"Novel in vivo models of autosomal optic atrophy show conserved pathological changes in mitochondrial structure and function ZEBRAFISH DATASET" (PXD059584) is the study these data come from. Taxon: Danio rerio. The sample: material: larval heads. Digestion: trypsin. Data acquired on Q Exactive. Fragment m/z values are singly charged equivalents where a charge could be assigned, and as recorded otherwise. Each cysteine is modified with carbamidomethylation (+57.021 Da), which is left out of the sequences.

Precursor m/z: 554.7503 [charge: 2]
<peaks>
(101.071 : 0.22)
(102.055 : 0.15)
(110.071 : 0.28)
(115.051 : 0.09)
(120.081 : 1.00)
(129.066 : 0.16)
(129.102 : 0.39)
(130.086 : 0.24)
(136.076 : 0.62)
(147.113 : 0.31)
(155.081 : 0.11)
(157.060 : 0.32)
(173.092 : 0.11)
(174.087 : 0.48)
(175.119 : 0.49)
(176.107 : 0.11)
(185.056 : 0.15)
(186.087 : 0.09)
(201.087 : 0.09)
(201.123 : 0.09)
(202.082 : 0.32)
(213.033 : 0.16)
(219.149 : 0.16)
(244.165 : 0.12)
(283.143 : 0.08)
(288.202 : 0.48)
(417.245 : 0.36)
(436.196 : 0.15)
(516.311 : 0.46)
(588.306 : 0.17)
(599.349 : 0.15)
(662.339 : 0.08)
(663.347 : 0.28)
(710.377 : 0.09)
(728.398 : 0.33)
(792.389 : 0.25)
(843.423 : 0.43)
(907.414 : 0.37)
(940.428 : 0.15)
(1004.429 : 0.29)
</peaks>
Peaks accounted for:
y1 175.119
y2 288.202
y3 417.245
y4 516.311
y5 663.347
y6 792.389
y7 907.414
b2 202.082
y5-CH4SO 599.349
y7-CH4SO 843.423
b2-NH3 185.056
a2 174.087
immonium E 102.055
Putative peptide: NSDEM(ox)VELR [99%]
Error: -0.5 ppm
Intensity explained: 42%
Bond coverage: 7 of 8
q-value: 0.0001
Source protein: Heterogeneous nuclear ribonucleoprotein K (hnrnpk, F1QWB4)